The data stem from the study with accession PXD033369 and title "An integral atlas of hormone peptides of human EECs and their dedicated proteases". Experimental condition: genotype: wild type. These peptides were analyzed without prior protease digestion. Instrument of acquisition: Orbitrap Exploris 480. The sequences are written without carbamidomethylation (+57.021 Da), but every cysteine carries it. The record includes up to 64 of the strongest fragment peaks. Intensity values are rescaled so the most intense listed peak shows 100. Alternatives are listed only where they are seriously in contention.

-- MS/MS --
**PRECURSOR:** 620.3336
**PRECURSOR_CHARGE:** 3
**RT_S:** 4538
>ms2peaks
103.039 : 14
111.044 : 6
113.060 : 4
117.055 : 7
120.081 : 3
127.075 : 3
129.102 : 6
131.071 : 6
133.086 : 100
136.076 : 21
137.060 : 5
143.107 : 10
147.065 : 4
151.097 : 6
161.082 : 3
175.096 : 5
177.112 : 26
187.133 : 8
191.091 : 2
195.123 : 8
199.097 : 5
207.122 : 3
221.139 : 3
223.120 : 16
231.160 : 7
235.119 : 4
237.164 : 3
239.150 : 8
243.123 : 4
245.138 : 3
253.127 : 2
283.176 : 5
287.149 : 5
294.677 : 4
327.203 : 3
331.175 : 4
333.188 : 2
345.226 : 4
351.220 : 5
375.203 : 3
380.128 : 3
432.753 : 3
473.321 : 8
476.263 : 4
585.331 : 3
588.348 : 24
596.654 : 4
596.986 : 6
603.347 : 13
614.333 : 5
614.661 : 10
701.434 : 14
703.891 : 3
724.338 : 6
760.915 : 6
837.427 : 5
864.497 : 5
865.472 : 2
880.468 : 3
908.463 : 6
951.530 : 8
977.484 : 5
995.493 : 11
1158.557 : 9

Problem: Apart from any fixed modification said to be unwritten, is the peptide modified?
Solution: Yes, the peptide bears cyclisation to pyroglutamate on the N-terminus.

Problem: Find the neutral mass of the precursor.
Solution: First m/z − 1.00728, then × 3: 1857.979 Da.

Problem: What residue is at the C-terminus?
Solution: A, alanine.

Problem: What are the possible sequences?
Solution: [Gln->pyro-Glu]-QNLNDRLASYLDKVRA, almost certain

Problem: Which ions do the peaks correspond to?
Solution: y3 = 345.226, y4 = 473.321, y4^2 = 237.164, y5 = 588.348, y5^2 = 294.677, y6 = 701.434, y6^2 = 351.220, y7 = 864.497, y7^2 = 432.753, y8 = 951.530, y8^2 = 476.263, y12^2 = 703.891, y13^2 = 760.915, b6 = 724.338, b7 = 837.427, b8 = 908.463, b9 = 995.493, b10 = 1158.557, y15-18^2 = 865.472, b9-18 = 977.484, a8 = 880.468, precursor-18^3 = 614.333, precursor-17^3 = 614.661, Y immonium = 136.076

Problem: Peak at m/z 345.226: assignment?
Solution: The peak at m/z 345.226 comes from y3, that is, the last 3 residues (VRA), charge 1+.

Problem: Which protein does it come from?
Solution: Keratin, type I cytoskeletal 14 (KRT14, P02533), residues 120 to 135 (other genes whose proteins hold it: 6).

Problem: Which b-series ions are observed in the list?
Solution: b6, b7, b8, b9 and b10.